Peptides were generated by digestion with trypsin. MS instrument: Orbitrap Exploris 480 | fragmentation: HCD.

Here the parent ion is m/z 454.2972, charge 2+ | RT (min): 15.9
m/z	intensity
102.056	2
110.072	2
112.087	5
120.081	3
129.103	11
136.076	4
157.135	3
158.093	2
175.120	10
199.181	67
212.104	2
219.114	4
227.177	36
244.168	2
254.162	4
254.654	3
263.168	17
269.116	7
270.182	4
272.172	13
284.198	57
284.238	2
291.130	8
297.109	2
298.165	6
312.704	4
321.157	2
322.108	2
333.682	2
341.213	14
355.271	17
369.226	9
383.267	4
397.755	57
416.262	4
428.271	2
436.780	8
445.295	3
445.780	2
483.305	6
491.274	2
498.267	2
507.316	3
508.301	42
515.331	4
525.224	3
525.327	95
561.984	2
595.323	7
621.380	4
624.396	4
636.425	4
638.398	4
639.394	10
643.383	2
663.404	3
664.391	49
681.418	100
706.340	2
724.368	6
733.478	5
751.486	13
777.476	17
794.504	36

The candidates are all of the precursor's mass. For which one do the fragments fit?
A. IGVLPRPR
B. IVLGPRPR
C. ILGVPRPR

Candidate C. Matched b and y ions stand at 12 for A, 10 for B and 16 for C.

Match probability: 99%
Assignments: 112.087 R-NH3 immonium | 158.093 y(1)-NH3 | 175.120 y(1) | 199.181 a(2) | 227.177 b(2) | 254.162 y(2)-H2O | 254.654 y(4)-NH3(2+) | 263.168 y(4)(2+) | 270.182 internal LGV | 272.172 y(2) | 284.198 b(3) | 312.704 y(5)(2+) | 341.213 y(6)(2+) | 355.271 a(4) | 383.267 b(4) | 397.755 y(7)(2+) | 428.271 y(3) | 445.295 precursor-H2O(2+) | 445.780 precursor-NH3(2+) | 507.316 y(4)-H2O | 508.301 y(4)-NH3 | 525.327 y(4) | 624.396 y(5) | 636.425 b(6) | 664.391 y(6)-NH3 | 681.418 y(6) | 733.478 b(7) | 777.476 y(7)-NH3 | 794.504 y(7)